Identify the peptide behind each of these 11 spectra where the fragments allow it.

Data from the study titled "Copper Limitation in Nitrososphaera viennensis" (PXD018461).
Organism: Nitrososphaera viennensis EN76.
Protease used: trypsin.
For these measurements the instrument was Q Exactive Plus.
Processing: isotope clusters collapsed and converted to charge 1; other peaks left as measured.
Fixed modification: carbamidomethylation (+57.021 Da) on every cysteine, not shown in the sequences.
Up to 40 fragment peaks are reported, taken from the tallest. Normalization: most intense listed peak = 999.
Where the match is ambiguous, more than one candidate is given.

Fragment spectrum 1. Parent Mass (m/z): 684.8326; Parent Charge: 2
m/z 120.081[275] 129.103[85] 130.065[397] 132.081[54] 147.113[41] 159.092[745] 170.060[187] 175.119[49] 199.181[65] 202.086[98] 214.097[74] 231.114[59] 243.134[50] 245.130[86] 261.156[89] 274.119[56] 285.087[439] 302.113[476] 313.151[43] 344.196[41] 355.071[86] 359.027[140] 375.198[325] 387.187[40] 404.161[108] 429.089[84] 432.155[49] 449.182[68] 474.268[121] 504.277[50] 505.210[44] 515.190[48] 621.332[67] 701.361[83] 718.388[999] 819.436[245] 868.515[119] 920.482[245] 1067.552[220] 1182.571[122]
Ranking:
- WDFTTPFVNGGK [0.99]
Theoretical neutral mass: 1367.6510 Da | Error: -0.3 ppm | Explained intensity: 66% | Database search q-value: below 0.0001 | Observed mass: 1367.651 Da
Annotated peaks: 120.081 imm(F); 129.103 y(1)-18; 147.113 y(1); 159.092 imm(W); 245.130 internal PF; 261.156 y(3); 274.119 a(2); 302.113 b(2); 344.196 internal PFV; 375.198 y(4); 449.182 b(3); 474.268 y(5); 621.332 y(6); 701.361 y(7)-17; 718.388 y(7); 819.436 y(8); 920.482 y(9); 1067.552 y(10); 1182.571 y(11)

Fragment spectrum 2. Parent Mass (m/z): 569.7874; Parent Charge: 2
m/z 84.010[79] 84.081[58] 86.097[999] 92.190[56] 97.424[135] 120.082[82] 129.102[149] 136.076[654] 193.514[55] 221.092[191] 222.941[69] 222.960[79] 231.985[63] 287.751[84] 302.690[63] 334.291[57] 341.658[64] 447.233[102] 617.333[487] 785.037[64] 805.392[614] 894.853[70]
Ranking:
- YGLGMGLGSQR [0.90]
Theoretical neutral mass: 1137.5601 Da | Error: +0.1 ppm | Explained intensity: 71% | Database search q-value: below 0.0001 | Observed mass: 1137.560 Da
Annotated peaks: 86.097 imm(L/I); 136.076 imm(Y); 221.092 b(2); 447.233 y(4); 617.333 y(6); 805.392 y(8)

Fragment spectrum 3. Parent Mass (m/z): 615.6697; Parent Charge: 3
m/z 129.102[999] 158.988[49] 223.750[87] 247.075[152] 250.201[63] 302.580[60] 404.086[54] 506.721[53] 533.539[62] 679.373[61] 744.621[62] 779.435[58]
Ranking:
- KTVYGFSGLVNGKLSM(+15.99)K [0.60]
Observed mass: 1843.987 Da
Annotated peaks: 129.102 y(1)-18; 679.373 y(6)

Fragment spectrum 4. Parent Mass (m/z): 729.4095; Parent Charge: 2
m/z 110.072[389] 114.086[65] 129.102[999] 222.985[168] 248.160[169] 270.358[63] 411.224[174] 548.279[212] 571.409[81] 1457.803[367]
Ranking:
- KLNDLNLVHYTK [0.90]
Theoretical neutral mass: 1456.8038 Da | Error: +0.4 ppm | Explained intensity: 86% | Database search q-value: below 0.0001 | Observed mass: 1456.804 Da
Annotated peaks: 110.072 imm(H); 129.102 y(1)-18; 248.160 y(2); 411.224 y(3); 548.279 y(4); 1457.803 precursor

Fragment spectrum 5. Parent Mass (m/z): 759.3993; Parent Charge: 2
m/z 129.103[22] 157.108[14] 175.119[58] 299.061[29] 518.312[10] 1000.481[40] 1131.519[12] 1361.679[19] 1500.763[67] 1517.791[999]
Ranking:
- RCIIGSSPEMLVR [0.90]
Theoretical neutral mass: 1516.7854 Da | Error: -0.9 ppm | Explained intensity: 91% | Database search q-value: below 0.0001 | Observed mass: 1516.784 Da
Annotated peaks: 157.108 y(1)-18; 175.119 y(1); 518.312 y(4); 1000.481 b(9); 1131.519 b(10); 1361.679 y(12); 1517.791 precursor

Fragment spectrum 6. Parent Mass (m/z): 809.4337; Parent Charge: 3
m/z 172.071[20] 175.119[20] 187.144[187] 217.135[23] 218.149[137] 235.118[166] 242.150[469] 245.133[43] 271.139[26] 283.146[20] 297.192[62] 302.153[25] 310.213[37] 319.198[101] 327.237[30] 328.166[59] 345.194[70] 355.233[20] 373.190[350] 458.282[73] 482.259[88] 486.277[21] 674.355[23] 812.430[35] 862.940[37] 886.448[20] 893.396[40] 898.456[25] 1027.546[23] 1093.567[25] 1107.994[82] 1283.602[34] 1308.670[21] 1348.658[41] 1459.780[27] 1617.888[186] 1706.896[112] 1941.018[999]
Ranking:
- AGIMLPHLGENVTRENVLYTAK [0.90]
Theoretical neutral mass: 2425.2788 Da | Error: +0.2 ppm | Explained intensity: 71% | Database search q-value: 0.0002 | Observed mass: 2425.279 Da
Annotated peaks: 217.135 internal IM-28; 218.149 y(2); 235.118 internal PH; 242.150 b(3); 245.133 internal IM; 302.153 internal GIM; 319.198 y(3); 345.194 a(4); 373.190 b(4); 458.282 a(5); 482.259 y(4); 486.277 b(5); 1027.546 y(18)^2; 1706.896 y(15); 1941.018 y(17)

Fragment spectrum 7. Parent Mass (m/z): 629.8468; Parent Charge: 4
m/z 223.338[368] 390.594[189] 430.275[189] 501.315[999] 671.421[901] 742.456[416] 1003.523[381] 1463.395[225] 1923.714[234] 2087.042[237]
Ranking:
- AEADRAYLIGMTGIGVGVAGIAIAAR [0.60]
Observed mass: 2515.358 Da
Annotated peaks: 430.275 y(4); 501.315 y(5); 671.421 y(7); 742.456 y(8); 1003.523 b(9)

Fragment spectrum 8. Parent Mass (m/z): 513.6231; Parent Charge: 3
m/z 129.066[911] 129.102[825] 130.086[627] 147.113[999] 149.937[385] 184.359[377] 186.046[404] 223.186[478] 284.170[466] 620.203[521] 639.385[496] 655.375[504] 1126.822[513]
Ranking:
- AGTTIEQAKEILHK [0.90]
Theoretical neutral mass: 1537.8464 Da | Error: +0.7 ppm | Explained intensity: 64% | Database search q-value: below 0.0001 | Observed mass: 1537.847 Da
Annotated peaks: 129.066 b(2); 129.102 y(1)-18; 130.086 y(1)-17; 147.113 y(1); 284.170 y(2); 639.385 y(5); 655.375 y(11)^2

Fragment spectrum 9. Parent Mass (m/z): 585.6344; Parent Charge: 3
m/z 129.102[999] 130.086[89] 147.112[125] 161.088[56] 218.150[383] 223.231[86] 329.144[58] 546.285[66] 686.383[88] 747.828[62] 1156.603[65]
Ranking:
- KLQYREPYMVNDAK [0.60]
Observed mass: 1753.881 Da
Annotated peaks: 129.102 y(1)-18; 130.086 y(1)-17; 147.112 y(1); 218.150 y(2); 329.144 internal VND; 546.285 y(5)

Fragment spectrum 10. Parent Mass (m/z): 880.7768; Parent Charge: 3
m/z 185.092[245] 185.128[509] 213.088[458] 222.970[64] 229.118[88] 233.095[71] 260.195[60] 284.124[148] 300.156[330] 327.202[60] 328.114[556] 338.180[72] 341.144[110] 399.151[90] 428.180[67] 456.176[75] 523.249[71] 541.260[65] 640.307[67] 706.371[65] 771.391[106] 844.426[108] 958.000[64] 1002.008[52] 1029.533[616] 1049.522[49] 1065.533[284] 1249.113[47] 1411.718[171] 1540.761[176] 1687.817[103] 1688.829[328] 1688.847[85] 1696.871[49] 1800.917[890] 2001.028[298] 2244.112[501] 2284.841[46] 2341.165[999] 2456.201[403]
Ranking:
- AIDPDAGSIIFEGSDVTRYTGSQLK [0.90]
Theoretical neutral mass: 2639.3079 Da | Error: +0.3 ppm | Explained intensity: 82% | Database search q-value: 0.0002 | Observed mass: 2639.309 Da
Annotated peaks: 185.092 internal DP-28; 185.128 b(2); 213.088 internal DP; 229.118 internal ID; 260.195 y(2); 284.124 internal PDA; 300.156 b(3); 328.114 internal DPD; 341.144 internal PDAG; 399.151 internal DPDA; 428.180 internal PDAGS; 541.260 internal PDAGSI; 706.371 y(13)^2; 844.426 y(15)^2; 1029.533 y(19)^2; 1411.718 y(13); 1540.761 y(14); 1687.817 y(15); 1800.917 y(16); 2001.028 y(18); 2244.112 y(21); 2341.165 y(22); 2456.201 y(23)

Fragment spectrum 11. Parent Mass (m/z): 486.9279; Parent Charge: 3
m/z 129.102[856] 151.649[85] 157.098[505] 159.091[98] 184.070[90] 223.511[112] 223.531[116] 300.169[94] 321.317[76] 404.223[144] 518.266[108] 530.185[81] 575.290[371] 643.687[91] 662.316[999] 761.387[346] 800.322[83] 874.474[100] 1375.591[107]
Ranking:
- GVLEWLVSGNASAR [0.99]
Theoretical neutral mass: 1457.7627 Da | Error: -0.6 ppm | Explained intensity: 81% | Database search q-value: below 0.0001 | Observed mass: 1457.762 Da
Annotated peaks: 129.102 a(2); 157.098 b(2); 159.091 imm(W); 300.169 internal WL; 404.223 y(4); 518.266 y(5); 575.290 y(6); 662.316 y(7); 761.387 y(8); 874.474 y(9)